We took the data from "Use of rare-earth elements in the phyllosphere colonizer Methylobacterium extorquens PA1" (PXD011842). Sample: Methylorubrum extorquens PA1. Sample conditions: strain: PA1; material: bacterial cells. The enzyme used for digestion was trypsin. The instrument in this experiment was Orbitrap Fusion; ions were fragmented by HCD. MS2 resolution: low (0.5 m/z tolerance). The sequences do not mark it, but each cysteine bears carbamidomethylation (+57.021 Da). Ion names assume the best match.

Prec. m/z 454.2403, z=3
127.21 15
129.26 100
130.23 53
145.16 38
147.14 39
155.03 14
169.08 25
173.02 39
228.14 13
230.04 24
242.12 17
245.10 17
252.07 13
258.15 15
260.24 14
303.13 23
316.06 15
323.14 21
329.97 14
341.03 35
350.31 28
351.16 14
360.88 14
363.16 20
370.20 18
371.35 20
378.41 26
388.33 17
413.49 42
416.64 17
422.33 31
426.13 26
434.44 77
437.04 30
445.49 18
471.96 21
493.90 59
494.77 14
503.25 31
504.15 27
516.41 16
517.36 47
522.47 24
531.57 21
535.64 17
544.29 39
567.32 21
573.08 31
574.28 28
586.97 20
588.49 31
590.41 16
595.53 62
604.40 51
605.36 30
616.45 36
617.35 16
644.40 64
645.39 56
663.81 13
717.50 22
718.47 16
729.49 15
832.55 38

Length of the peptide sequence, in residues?
A total of 13 residues.

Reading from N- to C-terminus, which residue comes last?
Lysine, i.e. K.

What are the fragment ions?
{"y(1)": 147.14, "y(2)-H2O": 228.14, "a(2)": 258.15, "y(3)": 303.13, "b(6)++": 323.14, "y(5)": 503.25, "b(4)": 516.41, "y(6)": 604.40, "y(12)++": 616.45, "b(6)": 644.40, "y(7)": 717.50}

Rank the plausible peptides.
ERETGAITAEGVK (0.98)

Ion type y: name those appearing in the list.
y1, y3, y5, y6, y7 and y12.

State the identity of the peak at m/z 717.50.
For m/z 717.50, the assignment is y(7): the last 7 residues (ITAEGVK), charge 1+.

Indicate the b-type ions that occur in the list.
b4 and b6.

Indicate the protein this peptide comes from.
Penicillin-binding protein 1A (KEC54_20640, A0AAX3WDA1), residues 386 to 398; number of other genes with the same peptide: 1.